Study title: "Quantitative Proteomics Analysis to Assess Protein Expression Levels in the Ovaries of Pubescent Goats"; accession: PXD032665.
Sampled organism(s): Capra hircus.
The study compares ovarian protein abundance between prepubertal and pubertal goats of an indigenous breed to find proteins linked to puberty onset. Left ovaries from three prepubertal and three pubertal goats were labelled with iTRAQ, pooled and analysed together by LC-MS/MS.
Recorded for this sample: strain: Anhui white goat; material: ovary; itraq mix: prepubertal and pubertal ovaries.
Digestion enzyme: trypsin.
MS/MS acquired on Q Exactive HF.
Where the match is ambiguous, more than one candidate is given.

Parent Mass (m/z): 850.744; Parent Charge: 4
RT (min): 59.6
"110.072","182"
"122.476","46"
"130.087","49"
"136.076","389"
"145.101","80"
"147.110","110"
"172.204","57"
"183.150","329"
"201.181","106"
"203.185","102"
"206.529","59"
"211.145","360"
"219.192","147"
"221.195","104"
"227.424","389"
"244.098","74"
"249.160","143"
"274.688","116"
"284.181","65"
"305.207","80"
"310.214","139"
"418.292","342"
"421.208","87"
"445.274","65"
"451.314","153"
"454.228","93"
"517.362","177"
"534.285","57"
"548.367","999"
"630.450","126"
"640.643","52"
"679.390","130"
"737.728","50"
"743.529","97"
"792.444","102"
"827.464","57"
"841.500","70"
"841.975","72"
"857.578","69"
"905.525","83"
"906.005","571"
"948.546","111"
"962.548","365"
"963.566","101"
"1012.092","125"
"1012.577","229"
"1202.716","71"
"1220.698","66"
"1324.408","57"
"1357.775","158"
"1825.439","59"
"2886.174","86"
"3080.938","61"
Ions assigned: 451.31 y(1) +K[+304.2054], 548.37 y(2) +P, 274.69 y(2)^2+, 792.44 y(4) +ED, 905.53 y(5) +I, 418.29 b(1) +[+304.2054]-I, 517.36 b(2) +V, 630.45 b(3) +L, 743.53 b(4) +L, 857.58 b(5) +N, 1220.70 b(8) +ESF, 1357.78 b(9) +H, 679.39 b(9)^2+, 906.01 b(13)^2+, 962.55 b(14)^2+ +L, 1012.09 b(15)^2+ +V, 1202.72 b(8)-18, 183.15 int. PL-28, 211.15 int. PL, 310.21 int. LVP, 454.23 int. PLNE, 110.07 imm. H, 136.08 imm. Y
Best match: [+304.2054]-IVLLNESFHPLNELVPLVYIEDPK[+304.2054]
Confidence in the match: 90%
Elemental formula: C146[13C]14H255N35[15N]2O43 | Intensity explained: 65% | Precursor neutral mass: 3398.947 Da | Residues whose order the peaks leave open: E6-F8, P10-E13, P16-Y19, E21-D22